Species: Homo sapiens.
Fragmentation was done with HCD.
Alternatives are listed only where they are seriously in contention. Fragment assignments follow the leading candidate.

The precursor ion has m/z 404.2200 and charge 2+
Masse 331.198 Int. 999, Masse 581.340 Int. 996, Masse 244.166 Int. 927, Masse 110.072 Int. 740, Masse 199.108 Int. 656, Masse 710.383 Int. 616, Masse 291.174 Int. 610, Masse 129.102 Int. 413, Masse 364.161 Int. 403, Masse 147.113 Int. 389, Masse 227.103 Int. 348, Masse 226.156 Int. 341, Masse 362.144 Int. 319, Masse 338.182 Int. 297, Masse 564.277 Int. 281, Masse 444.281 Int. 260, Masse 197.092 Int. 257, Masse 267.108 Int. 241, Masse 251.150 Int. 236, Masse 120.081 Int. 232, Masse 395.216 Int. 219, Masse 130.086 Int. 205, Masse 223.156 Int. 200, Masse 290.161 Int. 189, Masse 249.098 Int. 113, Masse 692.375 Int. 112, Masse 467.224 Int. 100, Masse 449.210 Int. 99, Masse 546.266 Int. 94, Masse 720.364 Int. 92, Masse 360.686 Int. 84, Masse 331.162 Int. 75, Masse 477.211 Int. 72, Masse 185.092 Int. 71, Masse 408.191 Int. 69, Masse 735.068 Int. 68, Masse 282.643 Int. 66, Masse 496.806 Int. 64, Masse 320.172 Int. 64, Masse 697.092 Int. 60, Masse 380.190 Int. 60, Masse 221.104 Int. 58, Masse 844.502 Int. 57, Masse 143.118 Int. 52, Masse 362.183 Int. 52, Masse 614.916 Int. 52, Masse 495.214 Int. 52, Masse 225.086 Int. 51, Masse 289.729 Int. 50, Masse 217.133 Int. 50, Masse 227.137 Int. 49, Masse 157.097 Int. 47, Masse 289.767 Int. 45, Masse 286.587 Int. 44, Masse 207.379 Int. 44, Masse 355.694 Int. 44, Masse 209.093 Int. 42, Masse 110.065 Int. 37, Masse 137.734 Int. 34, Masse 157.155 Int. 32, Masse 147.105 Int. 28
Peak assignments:
147.11: y1 +K
244.17: y2 +P
331.20: y3 +S
444.28: y4 +I
581.34: y5 +H
291.17: y5++
710.38: y6 +E
355.69: y6++
227.10: b2 +PE
364.16: b3 +H
564.28: b5 +IS
282.64: b5++
129.10: y1-H2O
130.09: y1-NH3
226.16: y2-H2O
227.14: y2-NH3
692.38: y6-H2O
209.09: b2-H2O
546.27: b5-H2O
199.11: a2
395.22: precursor-H2O++
157.10: internal SP-CO
185.09: internal SP
223.16: internal HI-CO
249.10: internal EH-H2O
251.15: internal HI
267.11: internal EH
320.17: internal HIS-H2O
338.18: internal HIS
362.18: internal EHI-H2O
380.19: internal EHI
467.22: internal EHIS
110.07: immonium H
Putative peptide: PEHISPK 99%
Modifications: none
Molecular formula: C36H58N10O11
Precursor mass error: -4.0 ppm
Share of listed intensity explained: 81%
Protein match: Tribbles homolog 1 (TRIB1, Q96RU8)
Species: Homo sapiens